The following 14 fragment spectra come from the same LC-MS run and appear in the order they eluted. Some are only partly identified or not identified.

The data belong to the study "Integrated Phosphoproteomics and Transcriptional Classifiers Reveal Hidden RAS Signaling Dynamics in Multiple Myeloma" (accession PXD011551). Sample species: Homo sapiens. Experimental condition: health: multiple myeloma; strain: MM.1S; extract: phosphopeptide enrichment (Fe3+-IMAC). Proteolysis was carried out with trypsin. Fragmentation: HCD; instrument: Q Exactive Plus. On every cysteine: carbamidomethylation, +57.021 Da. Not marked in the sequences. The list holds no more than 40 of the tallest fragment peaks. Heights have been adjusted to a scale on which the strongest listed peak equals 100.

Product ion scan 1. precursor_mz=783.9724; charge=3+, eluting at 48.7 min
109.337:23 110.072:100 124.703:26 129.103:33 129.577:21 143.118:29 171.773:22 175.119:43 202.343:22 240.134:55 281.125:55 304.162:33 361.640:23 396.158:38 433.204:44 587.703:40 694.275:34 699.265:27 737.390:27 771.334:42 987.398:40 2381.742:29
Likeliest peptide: GLS(ph)PNNSGHDSTDTDSNHEER picked at isotope +1, tentative, 45%; alternatively GLSPNNSGHDS(ph)TDTDSNHEER picked at isotope +1, doubtful, 30%; alternatively GLSPNNSGHDST(ph)DTDSNHEER picked at isotope +1, doubtful, 5%
Positional isomers that this scan does not fully resolve.
Species: Homo sapiens
Peak annotations (top candidate): imm. H (110.07), a2 (143.12), y1 (175.12), b3-98 (240.13), y2 (304.16), y3 (433.20), y12-18^2 (694.28), y6 (771.33)

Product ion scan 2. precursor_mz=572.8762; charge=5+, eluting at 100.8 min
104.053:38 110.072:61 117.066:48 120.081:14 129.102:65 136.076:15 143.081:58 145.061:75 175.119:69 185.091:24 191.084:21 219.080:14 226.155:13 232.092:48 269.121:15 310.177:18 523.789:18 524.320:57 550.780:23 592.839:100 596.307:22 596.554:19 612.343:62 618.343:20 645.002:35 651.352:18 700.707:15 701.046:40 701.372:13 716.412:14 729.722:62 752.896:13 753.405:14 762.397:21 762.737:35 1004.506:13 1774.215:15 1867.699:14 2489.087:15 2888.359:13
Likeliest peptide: SGSMDPSGAHPSVRQT(ph)PSRQPPLPHR picked at isotope +1, doubtful, 30%; alternatively SGSMDPS(ph)GAHPSVRQTPSRQPPLPHR picked at isotope +1, doubtful, 30%; alternatively SGSMDPSGAHPS(ph)VRQTPSRQPPLPHR picked at isotope +1, doubtful, 20%
Positional isomers that this scan does not fully resolve.
Species: Homo sapiens
Peak annotations (top candidate): imm. M (104.05), imm. H (110.07), a2 (117.07), b2 (145.06), y1 (175.12), int(PS) (185.09), int(SM-28) (191.08), int(SM) (219.08), b3 (232.09), y10^2 (592.84), y16^3 (645.00), y6 (716.41), y20^3 (762.40), y20^3 iso1 (762.74)

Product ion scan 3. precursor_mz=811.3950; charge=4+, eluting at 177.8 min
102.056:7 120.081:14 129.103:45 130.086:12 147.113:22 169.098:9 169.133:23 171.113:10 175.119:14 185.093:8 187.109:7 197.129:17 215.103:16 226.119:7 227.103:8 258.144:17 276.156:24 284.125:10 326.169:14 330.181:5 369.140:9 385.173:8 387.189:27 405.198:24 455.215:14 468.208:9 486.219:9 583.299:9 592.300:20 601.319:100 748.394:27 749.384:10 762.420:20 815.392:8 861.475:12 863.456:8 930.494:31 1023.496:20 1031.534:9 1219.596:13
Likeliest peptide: KVSGTLDT(ph)PEKTVDSQGPTPVCTPTFLER picked at isotope +2, doubtful, 20%; alternatively KVSGTLDTPEKTVDSQGPT(ph)PVCTPTFLER picked at isotope +2, doubtful, 15%; alternatively KVS(ph)GTLDTPEKTVDSQGPTPVCTPTFLER picked at isotope +2, doubtful, 10%; alternatively KVSGTLDTPEKTVDS(ph)QGPTPVCTPTFLER picked at isotope +2, doubtful, 5%
Positional isomers that this scan does not fully resolve.
Peak annotations (top candidate): imm. E (102.06), imm. F (120.08), y1 (175.12), y6 (762.42), y7 (863.46), y8 (1023.50), y10 (1219.60)

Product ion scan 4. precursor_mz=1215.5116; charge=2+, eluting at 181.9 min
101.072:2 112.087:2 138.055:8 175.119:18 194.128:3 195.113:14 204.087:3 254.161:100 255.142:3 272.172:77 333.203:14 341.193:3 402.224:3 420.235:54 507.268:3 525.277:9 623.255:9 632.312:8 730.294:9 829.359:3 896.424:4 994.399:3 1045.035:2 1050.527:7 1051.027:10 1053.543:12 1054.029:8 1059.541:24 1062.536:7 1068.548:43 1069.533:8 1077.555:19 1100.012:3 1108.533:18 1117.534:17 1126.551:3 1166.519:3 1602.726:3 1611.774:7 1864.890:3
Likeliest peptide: RPPS(ph)PDVIVLS(ph)DNEQPSS(ph)PR, fairly confident, 90%
Species: Homo sapiens
Order taken from the database: R1-P2, P3-D6, I8-D12, N13-Q15, P16-S18
Peak annotations: imm. Q (101.07), imm. R-17 (112.09), y1 (175.12), int(PP) (195.11), b2 (254.16), y2-17 (255.14), y2 (272.17), b3-18 (333.20), y3-98 (341.19), b4-98 (420.24), y5-98 (525.28), y5 (623.26), b6-98 (632.31), b6 (730.29), b7 (829.36), y8-98 (896.42), y8 (994.40), precursor-98^2 (1166.52)

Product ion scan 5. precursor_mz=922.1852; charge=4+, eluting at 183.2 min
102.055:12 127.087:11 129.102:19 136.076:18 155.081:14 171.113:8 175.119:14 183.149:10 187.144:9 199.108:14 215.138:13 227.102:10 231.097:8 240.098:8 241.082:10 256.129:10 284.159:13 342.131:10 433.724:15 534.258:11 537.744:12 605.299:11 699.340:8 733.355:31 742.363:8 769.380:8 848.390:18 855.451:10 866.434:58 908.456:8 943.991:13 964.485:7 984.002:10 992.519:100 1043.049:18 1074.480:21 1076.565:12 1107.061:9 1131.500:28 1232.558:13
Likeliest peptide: ITS(ph)VSTGNLCTEEQTPPPRPEAYPIPTQTYTR picked at isotope +1, tentative, 40%; alternatively ITSVS(ph)TGNLCTEEQTPPPRPEAYPIPTQTYTR picked at isotope +1, doubtful, 25%; alternatively ITSVST(ph)GNLCTEEQTPPPRPEAYPIPTQTYTR picked at isotope +1, doubtful, 15%
Positional isomers that this scan does not fully resolve.
Species: Homo sapiens
Peak annotations (top candidate): imm. E (102.06), imm. Y (136.08), int(TP-28) (171.11), y1 (175.12), a2 (187.14), int(TP) (199.11), b2 (215.14), int(PE) (227.10), int(TE) (231.10), b3-98 (284.16), y7^2 (433.72), b8-98 (742.36), y6 (769.38), b9-98 (855.45), y7 (866.43), y16^2 (943.99), y17-17^2 (984.00), y17^2 (992.52), y18^2 (1043.05), y9 (1076.57), y19^2 (1107.06)

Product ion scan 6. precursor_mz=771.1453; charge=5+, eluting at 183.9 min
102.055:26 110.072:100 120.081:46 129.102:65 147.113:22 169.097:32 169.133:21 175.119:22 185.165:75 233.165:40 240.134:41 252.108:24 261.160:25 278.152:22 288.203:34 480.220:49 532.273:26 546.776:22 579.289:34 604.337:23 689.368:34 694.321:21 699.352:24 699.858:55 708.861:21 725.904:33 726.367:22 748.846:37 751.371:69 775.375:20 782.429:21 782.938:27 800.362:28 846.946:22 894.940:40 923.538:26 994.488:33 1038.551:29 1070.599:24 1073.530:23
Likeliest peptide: HNDIVDSDS(ph)DAEDRGTLS(ph)AELTAAHFGGGGGLLHKK picked at isotope +1, doubtful, 20%; alternatively HNDIVDS(ph)DSDAEDRGTLS(ph)AELTAAHFGGGGGLLHKK picked at isotope +1, doubtful, 20%; alternatively HNDIVDS(ph)DS(ph)DAEDRGTLSAELTAAHFGGGGGLLHKK picked at isotope +1, doubtful, 15%; alternatively HNDIVDSDS(ph)DAEDRGT(ph)LSAELTAAHFGGGGGLLHKK picked at isotope +1, doubtful, 10%
Positional isomers that this scan does not fully resolve.
Peak annotations (top candidate): imm. E (102.06), imm. H (110.07), imm. F (120.08), y1-18 (129.10), y1 (147.11), b2 (252.11), b4 (480.22), b5 (579.29), y12^2 (604.34), b6 (694.32), y15^2 (725.90), y16^2 (782.43), y17^2 (846.95), y10 (923.54), y11 (1070.60)

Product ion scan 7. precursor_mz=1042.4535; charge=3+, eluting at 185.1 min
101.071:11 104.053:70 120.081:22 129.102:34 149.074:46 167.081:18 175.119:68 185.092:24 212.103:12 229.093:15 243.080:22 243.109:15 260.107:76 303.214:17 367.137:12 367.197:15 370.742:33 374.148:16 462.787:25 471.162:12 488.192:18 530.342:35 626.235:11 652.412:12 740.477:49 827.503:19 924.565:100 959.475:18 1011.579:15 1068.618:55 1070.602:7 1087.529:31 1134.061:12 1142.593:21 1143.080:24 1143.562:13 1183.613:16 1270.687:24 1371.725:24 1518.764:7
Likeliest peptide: MQNNSS(ph)PSIS(ph)PNTSFTSDGSPSPLGGIKR picked at isotope +2, leaning, 65%; alternatively MQNNSS(ph)PS(ph)ISPNTSFTSDGSPSPLGGIKR picked at isotope +2, doubtful, 15%; alternatively MQNNSSPS(ph)IS(ph)PNTSFTSDGSPSPLGGIKR picked at isotope +2, doubtful, 5%; alternatively MQNNS(ph)SPSIS(ph)PNTSFTSDGSPSPLGGIKR picked at isotope +2, doubtful, 5%
Positional isomers that this scan does not fully resolve.
Species: Homo sapiens
Peak annotations (top candidate): imm. Q (101.07), imm. M (104.05), imm. F (120.08), int(PS-18) (167.08), y1 (175.12), int(PS) (185.09), int(PN) (212.10), int(NN) (229.09), b2-17 (243.08), int(QN) (243.11), b2 (260.11), y2 (303.21), y7^2 (370.74), b3 (374.15), y9^2 (462.79), b4-17 (471.16), b4 (488.19), y5 (530.34), y7 (740.48), y8 (827.50), y9 (924.57), y19^2 (959.48), y10 (1011.58), y11 (1068.62), y23-98^2 (1142.59), y13 (1270.69), y14 (1371.73)

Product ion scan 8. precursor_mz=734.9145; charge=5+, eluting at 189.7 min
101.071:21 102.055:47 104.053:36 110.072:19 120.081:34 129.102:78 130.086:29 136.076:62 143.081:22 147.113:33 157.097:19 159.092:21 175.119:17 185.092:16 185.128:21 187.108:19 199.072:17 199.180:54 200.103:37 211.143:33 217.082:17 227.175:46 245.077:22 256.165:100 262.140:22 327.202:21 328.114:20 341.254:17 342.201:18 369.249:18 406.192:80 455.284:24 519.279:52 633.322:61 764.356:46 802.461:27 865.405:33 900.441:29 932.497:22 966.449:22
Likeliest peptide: AALLAQYADVTDEEDEADEKDDS(ph)GATTMNIGSDK picked at isotope +2, tentative, 50%; alternatively AALLAQYADVT(ph)DEEDEADEKDDSGATTMNIGSDK picked at isotope +2, doubtful, 35%
Positional isomers that this scan does not fully resolve.
Species: Homo sapiens
Peak annotations (top candidate): imm. Q (101.07), imm. E (102.06), imm. M (104.05), y1-18 (129.10), y1-17 (130.09), imm. Y (136.08), b2 (143.08), y1 (147.11), int(AL) (185.13), int(TD-18) (199.07), int(LL-28) (199.18), int(AQ) (200.10), int(TD) (217.08), int(LL) (227.18), int(DE) (245.08), b3 (256.17), y2 (262.14), a4 (341.25), b4 (369.25), y4 (406.19), y5 (519.28), y6 (633.32), y7 (764.36), b8 (802.46), y8 (865.41), b9-17 (900.44), y9 (966.45)

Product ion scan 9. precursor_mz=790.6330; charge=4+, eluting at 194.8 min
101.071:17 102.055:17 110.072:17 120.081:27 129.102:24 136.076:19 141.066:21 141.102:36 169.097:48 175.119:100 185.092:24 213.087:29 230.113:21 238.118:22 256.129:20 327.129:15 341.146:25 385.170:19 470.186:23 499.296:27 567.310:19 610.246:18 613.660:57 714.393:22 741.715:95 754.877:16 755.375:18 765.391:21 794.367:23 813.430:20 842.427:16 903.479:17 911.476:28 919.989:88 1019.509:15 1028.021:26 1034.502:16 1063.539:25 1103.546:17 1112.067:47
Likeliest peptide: TT(ph)PDQELAPASEPVWERPWSVEEIRR picked at isotope +1, leaning, 80%; alternatively T(ph)TPDQELAPASEPVWERPWSVEEIRR picked at isotope +1, doubtful, 10%
Positional isomers that this scan does not fully resolve.
Species: Homo sapiens
Peak annotations (top candidate): imm. Q (101.07), imm. E (102.06), int(AP-28) (141.10), int(AP) (169.10), y1 (175.12), b2-98 (185.09), int(PD) (213.09), int(PAS-18) (238.12), int(PAS) (256.13), int(PDQ) (341.15), int(PASE) (385.17), int(PDQE) (470.19), y14^3 (613.66), y18^3 (741.72), y19^3 (765.39), y14-17^2 (911.48), y14^2 (919.99), y16-17^2 (1019.51), y16^2 (1028.02), y17^2 (1063.54), y18-17^2 (1103.55), y18^2 (1112.07)

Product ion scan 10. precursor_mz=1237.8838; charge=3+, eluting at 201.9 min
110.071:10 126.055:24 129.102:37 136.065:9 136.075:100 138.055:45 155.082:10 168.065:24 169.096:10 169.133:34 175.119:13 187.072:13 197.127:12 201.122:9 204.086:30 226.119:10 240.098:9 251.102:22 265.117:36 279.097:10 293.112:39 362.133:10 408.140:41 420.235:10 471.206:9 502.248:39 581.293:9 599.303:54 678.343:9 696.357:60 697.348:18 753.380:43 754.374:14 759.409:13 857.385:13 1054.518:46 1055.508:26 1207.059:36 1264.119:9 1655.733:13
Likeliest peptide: YEDYSELGELPPRS(ph)PLEPVCEDGPFGPPPEEK picked at isotope +2, fairly confident, 90%
Species: Homo sapiens
Order taken from the database: Y1-E2, Y4-D22, G23-F25, P29-K32
Peak annotations: y1-18 (129.10), imm. Y (136.08), int(GP) (155.08), int(PV-28) (169.13), int(GE) (187.07), int(PV) (197.13), int(YS) (251.10), a2 (265.12), int(DY) (279.10), b2 (293.11), b3 (408.14), y4 (502.25), y5-18 (581.29), y5 (599.30), y6-18 (678.34), y6 (696.36), y7 (753.38), y10 (1054.52), y22-98^2 (1207.06)

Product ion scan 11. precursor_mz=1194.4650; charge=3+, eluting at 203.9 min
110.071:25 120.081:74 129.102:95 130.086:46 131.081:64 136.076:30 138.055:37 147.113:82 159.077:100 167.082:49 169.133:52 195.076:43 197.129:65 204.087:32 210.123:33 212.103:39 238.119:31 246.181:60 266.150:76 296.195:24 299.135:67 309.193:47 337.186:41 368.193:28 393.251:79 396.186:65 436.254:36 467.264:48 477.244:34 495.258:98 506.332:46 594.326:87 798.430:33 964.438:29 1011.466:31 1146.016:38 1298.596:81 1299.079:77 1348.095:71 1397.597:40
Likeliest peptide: unknown

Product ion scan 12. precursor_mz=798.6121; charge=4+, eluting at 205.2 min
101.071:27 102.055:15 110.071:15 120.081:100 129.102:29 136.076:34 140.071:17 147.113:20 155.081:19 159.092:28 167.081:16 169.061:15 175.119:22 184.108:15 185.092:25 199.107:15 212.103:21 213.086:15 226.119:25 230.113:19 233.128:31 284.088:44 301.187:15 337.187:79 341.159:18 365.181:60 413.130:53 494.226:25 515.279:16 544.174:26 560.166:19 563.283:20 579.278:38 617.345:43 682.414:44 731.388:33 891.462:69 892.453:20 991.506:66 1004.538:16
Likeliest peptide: QTPGWAWEDRPS(ph)STGSTQFPYNPLTMR picked at isotope +1, doubtful, 15%; alternatively QTPGWAWEDRPSS(ph)TGSTQFPYNPLTMR picked at isotope +1, doubtful, 15%; alternatively QTPGWAWEDRPSSTGS(ph)TQFPYNPLTMR picked at isotope +1, doubtful, 10%; alternatively QTPGWAWEDRPSSTGST(ph)QFPYNPLTMR picked at isotope +1, doubtful, 5%
Positional isomers that this scan does not fully resolve.
Peak annotations (top candidate): a1 (101.07), imm. E (102.06), imm. F (120.08), imm. Y (136.08), imm. W (159.09), y1 (175.12), b2-18 (212.10), b2-17 (213.09), b2 (230.11), int(PGW) (341.16), y5 (617.35), y6 (731.39), y8 (991.51)

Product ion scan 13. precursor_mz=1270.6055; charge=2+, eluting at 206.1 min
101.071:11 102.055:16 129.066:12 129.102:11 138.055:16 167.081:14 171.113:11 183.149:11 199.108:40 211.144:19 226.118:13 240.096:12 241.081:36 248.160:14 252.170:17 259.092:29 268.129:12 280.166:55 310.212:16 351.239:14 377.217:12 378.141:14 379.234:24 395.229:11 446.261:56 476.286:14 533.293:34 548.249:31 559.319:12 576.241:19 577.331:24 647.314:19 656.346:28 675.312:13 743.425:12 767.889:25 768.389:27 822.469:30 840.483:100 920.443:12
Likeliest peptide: TPS(ph)PLVLEGTIEQSS(ph)PPLSPTTK picked at isotope +1, leaning, 70%; alternatively TPS(ph)PLVLEGTIEQS(ph)SPPLSPTTK picked at isotope +1, doubtful, 15%
Positional isomers that this scan does not fully resolve.
Species: Homo sapiens
Peak annotations (top candidate): imm. Q (101.07), imm. E (102.06), y1-18 (129.10), a2 (171.11), int(PL-28) (183.15), b2 (199.11), int(PL) (211.14), y2 (248.16), b3-98 (268.13), int(PLV) (310.21), int(S(ph)PL) (378.14), int(PPLS) (395.23), y4 (446.26), y5 (533.29), a5 (548.25), b5 (576.24), b6-98 (577.33), a6 (647.31), b6 (675.31), y7 (743.43), y8-18 (822.47), y8 (840.48)

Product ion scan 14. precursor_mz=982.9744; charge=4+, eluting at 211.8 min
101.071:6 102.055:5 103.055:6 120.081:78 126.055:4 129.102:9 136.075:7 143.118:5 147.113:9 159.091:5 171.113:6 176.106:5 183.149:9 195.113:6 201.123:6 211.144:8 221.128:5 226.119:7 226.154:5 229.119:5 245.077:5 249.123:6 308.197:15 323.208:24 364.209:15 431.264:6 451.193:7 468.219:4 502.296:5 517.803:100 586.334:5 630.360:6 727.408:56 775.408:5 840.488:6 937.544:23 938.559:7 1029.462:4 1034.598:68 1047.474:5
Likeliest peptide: FTSSQTQS(ph)PTPPKPPS(ph)PSFELGLSSFPPLPGAAGNLK picked at isotope +2, doubtful, 20%; alternatively FTSSQTQS(ph)PTPPKPPSPSFELGLS(ph)SFPPLPGAAGNLK picked at isotope +2, doubtful, 5%; alternatively FTSS(ph)QTQSPTPPKPPS(ph)PSFELGLSSFPPLPGAAGNLK picked at isotope +2, doubtful, 5%; alternatively FTS(ph)SQTQSPTPPKPPS(ph)PSFELGLSSFPPLPGAAGNLK picked at isotope +2, doubtful, 5%
Positional isomers that this scan does not fully resolve.
Peak annotations (top candidate): imm. Q (101.07), imm. E (102.06), imm. F (120.08), y1-18 (129.10), int(LG-28) (143.12), y1 (147.11), int(LG) (171.11), int(PL-28) (183.15), int(PP) (195.11), int(LS) (201.12), int(PL) (211.14), a2 (221.13), int(PGA) (226.12), int(PK) (226.15), b2 (249.12), int(PPL) (308.20), int(PPK) (323.21), y8^2 (364.21), y4 (431.26), int(PGAAGN) (468.22), y5 (502.30), y11^2 (517.80), y7 (630.36), y8 (727.41), y9 (840.49), y10 (937.54), y11 (1034.60), b10-98 (1047.47)